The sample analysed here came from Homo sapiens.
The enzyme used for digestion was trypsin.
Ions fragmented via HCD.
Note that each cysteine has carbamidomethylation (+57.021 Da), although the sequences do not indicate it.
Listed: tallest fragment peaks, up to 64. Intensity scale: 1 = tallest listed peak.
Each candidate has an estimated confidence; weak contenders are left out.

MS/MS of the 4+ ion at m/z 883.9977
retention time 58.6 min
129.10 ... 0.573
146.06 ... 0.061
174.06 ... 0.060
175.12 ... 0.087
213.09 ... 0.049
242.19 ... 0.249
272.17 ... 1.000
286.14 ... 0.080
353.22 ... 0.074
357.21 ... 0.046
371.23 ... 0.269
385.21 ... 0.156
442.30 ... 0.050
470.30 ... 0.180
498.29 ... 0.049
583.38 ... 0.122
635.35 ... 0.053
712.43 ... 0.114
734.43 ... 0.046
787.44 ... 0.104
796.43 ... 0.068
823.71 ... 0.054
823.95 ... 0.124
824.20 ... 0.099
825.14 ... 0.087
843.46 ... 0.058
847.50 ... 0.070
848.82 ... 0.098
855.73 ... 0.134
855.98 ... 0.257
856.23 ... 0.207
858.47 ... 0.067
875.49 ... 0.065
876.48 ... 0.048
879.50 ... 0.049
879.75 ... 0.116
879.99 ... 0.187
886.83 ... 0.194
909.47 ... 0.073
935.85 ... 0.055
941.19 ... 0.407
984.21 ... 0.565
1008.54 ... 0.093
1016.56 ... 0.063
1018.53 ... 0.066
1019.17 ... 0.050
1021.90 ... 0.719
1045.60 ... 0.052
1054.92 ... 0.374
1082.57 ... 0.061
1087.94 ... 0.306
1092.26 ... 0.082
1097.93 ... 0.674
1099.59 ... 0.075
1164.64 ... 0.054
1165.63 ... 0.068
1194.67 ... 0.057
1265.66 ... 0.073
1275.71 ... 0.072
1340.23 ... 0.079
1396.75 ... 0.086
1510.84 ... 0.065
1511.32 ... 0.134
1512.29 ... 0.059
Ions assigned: 175.12 -> y1 +R, 272.17 -> y2 +P, 787.44 -> y21(3+), 825.14 -> y22(3+) +I, 848.82 -> y23(3+) +A, 886.83 -> y24(3+) +N, 941.19 -> y25(3+) +Y, 984.21 -> y26(3+) +E, 1021.90 -> y27(3+) +L, 1054.92 -> y28(3+) +V, 1097.93 -> y29(3+) +E, 855.73 -> y30(4+) +K, 242.19 -> b2 +LK, 371.23 -> b3 +E, 470.30 -> b4 +V, 583.38 -> b5 +L, 712.43 -> b6 +E, 875.49 -> b7 +Y, 1087.94 -> b29(3+), 1099.59 -> y9-17, 353.22 -> b3-18, 635.35 -> b12-18(2+), 442.30 -> a4, 879.50 -> precursor-18(4+), 879.75 -> precursor-17(4+), 357.21 -> KEV internal, 855.98 -> y30(4+) iso1, 856.23 -> y30(4+) iso2, 879.99 -> precursor-17(4+) iso1
Best candidate: LKEVLEYNAIGGKYNRGLTVVVAFRELVEPR
Posterior probability: 0.90
Modified residues: none
Calculated mass: 3531.9566 Da
Precursor error: +1.4 ppm
Bonds covered: 12 of 30
Species: Homo sapiens
Order taken from the database: G11-E29